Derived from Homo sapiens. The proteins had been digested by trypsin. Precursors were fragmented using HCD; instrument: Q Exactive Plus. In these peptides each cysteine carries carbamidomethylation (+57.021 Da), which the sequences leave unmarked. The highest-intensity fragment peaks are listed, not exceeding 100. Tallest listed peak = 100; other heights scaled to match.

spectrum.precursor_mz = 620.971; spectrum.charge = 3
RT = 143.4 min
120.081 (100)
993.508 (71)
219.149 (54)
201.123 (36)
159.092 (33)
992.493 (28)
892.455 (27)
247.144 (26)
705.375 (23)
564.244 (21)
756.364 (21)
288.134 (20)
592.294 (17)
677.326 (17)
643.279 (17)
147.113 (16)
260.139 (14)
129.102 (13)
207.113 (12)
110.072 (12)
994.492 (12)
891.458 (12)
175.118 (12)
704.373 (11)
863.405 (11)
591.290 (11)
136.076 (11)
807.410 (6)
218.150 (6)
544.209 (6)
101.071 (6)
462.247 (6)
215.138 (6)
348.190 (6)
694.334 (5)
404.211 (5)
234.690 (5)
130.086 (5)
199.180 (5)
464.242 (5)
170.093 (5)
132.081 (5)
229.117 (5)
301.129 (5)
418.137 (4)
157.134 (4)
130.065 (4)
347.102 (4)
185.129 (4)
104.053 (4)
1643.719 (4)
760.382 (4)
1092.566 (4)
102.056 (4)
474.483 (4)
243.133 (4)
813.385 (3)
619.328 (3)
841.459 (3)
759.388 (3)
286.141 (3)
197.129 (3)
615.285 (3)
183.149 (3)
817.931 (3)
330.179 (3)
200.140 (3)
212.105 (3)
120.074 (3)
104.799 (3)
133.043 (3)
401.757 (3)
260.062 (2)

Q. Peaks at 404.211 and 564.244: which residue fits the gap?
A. The residue mass of cysteine (C) with carbamidomethylation is 160.031, which matches the gap of 160.033.

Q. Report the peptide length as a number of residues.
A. The peptide has 15 residues.

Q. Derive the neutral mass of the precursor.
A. The m/z less the proton mass (1.00728), all multiplied by 3, is 1859.891 Da.

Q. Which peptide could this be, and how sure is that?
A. YHQDVLIEWLCGEAK, 99%

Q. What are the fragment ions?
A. 201.123 is y(2)-NH3 | 159.092 is immonium W | 564.244 is y(5) | 756.364 is b(6) | 677.326 is y(6) | 643.279 is b(5) | 147.113 is y(1) | 129.102 is y(1)-H2O | 110.072 is immonium H | 863.405 is y(7) | 136.076 is immonium Y | 218.150 is y(2) | 544.209 is b(4) | 101.071 is immonium Q | 404.211 is y(4) | 130.086 is y(1)-NH3 | 301.129 is b(2) | 418.137 is int. CGEA | 347.102 is int. CGE | 102.056 is immonium E | 813.385 is b(13)-H2O^2 | 615.285 is prec-NH3^3 | 200.140 is y(2)-H2O | 133.043 is immonium C(cam)

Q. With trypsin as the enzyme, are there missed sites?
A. Zero missed sites.

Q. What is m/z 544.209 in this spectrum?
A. m/z 544.209 = b(4); the first 4 residues (YHQD), charge 1+.